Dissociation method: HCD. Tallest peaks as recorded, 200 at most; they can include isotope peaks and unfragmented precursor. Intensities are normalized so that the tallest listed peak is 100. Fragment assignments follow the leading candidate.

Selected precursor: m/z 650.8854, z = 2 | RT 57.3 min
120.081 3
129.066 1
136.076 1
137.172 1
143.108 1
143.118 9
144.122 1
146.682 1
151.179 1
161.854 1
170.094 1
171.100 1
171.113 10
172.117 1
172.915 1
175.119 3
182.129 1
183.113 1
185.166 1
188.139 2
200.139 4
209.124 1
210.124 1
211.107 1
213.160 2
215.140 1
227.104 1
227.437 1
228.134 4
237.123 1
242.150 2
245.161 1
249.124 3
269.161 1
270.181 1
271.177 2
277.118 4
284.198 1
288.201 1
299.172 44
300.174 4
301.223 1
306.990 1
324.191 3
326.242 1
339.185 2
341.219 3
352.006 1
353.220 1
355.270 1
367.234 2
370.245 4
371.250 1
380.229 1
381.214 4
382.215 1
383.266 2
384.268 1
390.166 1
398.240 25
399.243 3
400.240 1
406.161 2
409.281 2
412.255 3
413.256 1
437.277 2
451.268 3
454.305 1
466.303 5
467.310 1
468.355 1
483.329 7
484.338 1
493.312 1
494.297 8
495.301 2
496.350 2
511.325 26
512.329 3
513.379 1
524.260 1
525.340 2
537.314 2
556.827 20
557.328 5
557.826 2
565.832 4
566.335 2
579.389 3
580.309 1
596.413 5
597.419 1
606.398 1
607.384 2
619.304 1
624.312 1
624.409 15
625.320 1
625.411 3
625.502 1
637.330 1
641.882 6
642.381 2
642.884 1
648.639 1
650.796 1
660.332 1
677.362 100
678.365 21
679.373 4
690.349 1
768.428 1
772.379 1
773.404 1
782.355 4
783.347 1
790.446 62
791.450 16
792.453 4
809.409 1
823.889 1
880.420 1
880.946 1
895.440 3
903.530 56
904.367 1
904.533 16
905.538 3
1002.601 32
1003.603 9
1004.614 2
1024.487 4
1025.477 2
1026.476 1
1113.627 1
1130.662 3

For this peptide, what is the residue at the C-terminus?
R, arginine.

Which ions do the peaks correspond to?
136.076  imm. Y
143.118  a2
144.122  a2 isotope
171.113  b2
172.117  b2 isotope
175.119  y1
185.166  int(VL-CO)
200.139  int(QV-CO)
213.160  int(VL)
227.104  int(PE)
228.134  int(QV)
242.150  int(LQ)
271.177  a3
288.201  y2
299.172  b3
300.174  b3 isotope
326.242  int(VLL)
339.185  y5 2+
341.219  int(LQV)
370.245  a4
371.250  a4 isotope
380.229  b4-H2O
381.214  b4-NH3
382.215  b4-NH3 isotope
390.166  int(PEY)
398.240  b4
399.243  b4 isotope
451.268  y3
454.305  int(LQVL)
483.329  a5
493.312  b5-H2O
494.297  b5-NH3
495.301  b5-NH3 isotope
511.325  b5
512.329  b5 isotope
556.827  y9-H2O 2+
557.328  y9-H2O 2+ isotope
557.826  y9-H2O 2+ 2nd isotope
565.832  y9 2+
566.335  y9 2+ isotope
580.309  y4
596.413  a6
597.419  a6 isotope
606.398  b6-H2O
607.384  b6-NH3
624.409  b6
625.411  b6 isotope
641.882  p-H2O 2+
642.381  p-H2O 2+ isotope
642.884  p-H2O 2+ 2nd isotope
660.332  y5-NH3
677.362  y5
678.365  y5 isotope
679.373  y5 2nd isotope
790.446  y6
791.450  y6 isotope
792.453  y6 2nd isotope
903.530  y7
904.533  y7 isotope
905.538  y7 2nd isotope
1002.601  y8
1003.603  y8 isotope
1004.614  y8 2nd isotope
1113.627  y9-NH3
1130.662  y9

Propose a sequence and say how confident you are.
{"GLQVLLPEYLR": "99%"}

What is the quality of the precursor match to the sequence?
By calculation the m/z is 650.8848, which means an error of +0.9 ppm.

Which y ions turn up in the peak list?
y1, y2, y3, y4, y5, y6, y7, y8 and y9.

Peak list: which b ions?
b2, b3, b4, b5 and b6.

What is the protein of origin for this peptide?
BMP/retinoic acid-inducible neural-specific protein 2 (BRINP2, Q9C0B6), residues 259 to 269.